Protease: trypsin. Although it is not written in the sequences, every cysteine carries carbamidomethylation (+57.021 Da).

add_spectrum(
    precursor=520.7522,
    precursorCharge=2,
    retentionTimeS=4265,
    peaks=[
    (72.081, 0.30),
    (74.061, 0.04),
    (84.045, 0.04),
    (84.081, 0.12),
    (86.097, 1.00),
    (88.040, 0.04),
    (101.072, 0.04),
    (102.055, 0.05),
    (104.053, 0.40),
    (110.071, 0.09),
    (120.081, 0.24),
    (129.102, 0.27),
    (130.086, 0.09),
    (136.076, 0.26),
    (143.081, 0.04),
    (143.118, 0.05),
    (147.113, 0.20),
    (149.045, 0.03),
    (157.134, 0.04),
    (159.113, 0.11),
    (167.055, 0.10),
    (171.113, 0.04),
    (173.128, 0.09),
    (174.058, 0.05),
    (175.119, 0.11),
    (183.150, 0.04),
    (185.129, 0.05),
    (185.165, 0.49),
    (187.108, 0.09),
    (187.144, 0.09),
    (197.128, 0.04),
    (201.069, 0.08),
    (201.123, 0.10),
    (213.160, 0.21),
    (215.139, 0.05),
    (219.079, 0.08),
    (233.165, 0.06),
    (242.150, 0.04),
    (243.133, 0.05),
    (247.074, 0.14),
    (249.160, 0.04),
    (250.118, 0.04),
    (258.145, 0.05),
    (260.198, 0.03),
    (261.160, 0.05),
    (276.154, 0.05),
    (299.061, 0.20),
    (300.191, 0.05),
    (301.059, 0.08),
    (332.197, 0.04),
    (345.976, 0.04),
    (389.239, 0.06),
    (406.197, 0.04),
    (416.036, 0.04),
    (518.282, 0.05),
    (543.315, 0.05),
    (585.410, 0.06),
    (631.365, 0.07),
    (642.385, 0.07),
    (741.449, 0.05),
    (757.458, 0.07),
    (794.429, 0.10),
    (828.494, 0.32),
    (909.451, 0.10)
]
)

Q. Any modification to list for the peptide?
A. No, none to report.

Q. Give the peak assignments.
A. 147.113 [y1+], 276.154 [y2+], 389.239 [y3+], 518.282 [y4+], 631.365 [y5+], 794.429 [y6+], 909.451 [y7+], 247.074 [b2+], 129.102 [y1-H2O+], 130.086 [y1-NH3+], 258.145 [y2-H2O+], 219.079 [a2+], 406.197 [internal YLE], 84.045 [imm(E-H2O)], 84.081 [imm(K-NH3)], 86.097 [imm(L/I)], 88.040 [imm(D)], 102.055 [imm(E)], 104.053 [imm(M)], 136.076 [imm(Y)]

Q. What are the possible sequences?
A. MDYLEIEK
Assignment confidence: 99%
Another precursor seems to contribute: SVIVVGPELK, 2+, precursor 520.82. Ions: 187.108 [b2+], 260.198 [y2+], 300.191 [b3+], 543.315 [y5+], 642.385 [y6+], 741.449 [y7+]